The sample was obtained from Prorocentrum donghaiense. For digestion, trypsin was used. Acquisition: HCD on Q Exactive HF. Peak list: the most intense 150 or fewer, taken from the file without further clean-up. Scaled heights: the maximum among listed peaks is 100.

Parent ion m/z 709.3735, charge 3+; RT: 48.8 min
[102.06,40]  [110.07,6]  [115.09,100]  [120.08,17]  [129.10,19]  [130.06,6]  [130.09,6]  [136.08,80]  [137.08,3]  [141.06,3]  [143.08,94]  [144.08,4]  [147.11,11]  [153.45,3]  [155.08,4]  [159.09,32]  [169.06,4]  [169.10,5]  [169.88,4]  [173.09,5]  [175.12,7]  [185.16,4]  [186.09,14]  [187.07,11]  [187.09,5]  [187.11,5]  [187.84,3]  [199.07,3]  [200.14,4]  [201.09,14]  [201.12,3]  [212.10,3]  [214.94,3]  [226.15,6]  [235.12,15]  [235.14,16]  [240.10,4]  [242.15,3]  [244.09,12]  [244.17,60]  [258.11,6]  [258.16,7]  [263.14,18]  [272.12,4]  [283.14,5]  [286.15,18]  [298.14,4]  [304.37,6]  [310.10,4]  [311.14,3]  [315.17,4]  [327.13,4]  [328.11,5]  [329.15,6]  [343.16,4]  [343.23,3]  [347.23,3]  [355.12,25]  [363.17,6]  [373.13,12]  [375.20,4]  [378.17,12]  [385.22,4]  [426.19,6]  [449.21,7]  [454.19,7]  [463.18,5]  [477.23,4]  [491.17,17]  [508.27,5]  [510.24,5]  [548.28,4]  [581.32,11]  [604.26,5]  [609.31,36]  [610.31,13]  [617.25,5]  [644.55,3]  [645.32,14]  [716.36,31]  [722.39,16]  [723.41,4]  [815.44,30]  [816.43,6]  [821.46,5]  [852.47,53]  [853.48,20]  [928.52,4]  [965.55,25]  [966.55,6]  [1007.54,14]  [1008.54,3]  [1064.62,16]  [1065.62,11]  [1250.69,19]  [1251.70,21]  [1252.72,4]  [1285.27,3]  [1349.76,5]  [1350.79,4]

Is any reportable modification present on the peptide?
No modifications to list.

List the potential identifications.
AAEGADVYVWVLPHQFVPK
Probability: 99%

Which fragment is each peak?
m/z 102.06: imm(E)
m/z 110.07: imm(H)
m/z 115.09: a2
m/z 120.08: imm(F)
m/z 129.10: y1-H2O
m/z 130.09: y1-NH3
m/z 136.08: imm(Y)
m/z 137.08: imm(Y) 13C
m/z 143.08: b2
m/z 144.08: b2 13C
m/z 147.11: y1
m/z 159.09: imm(W)
m/z 169.06: internal-EG-H2O
m/z 173.09: internal-AE-CO
m/z 187.07: internal-EG
m/z 201.09: internal-AE
m/z 226.15: y2-H2O
m/z 235.12: internal-PH
m/z 235.14: internal-VY-CO
m/z 240.10: internal-AEG-H2O
m/z 244.09: internal-GAD
m/z 244.17: y2
m/z 258.11: internal-AEG
m/z 258.16: internal-VW-CO
m/z 263.14: internal-VY
m/z 272.12: b3
m/z 286.15: internal-VW
m/z 311.14: b4-H2O
m/z 329.15: b4
m/z 343.23: y3
m/z 363.17: internal-PHQ
m/z 373.13: internal-EGAD
m/z 375.20: internal-QFV
m/z 378.17: internal-DVY
m/z 385.22: internal-VWV
m/z 449.21: internal-YVW
m/z 510.24: internal-PHQF
m/z 548.28: internal-VYVW
m/z 609.31: internal-PHQFV
m/z 852.47: y7
m/z 853.48: y7 13C
m/z 965.55: y8
m/z 966.55: y8 13C
m/z 1064.62: y9
m/z 1065.62: y9 13C
m/z 1250.69: y10
m/z 1349.76: y11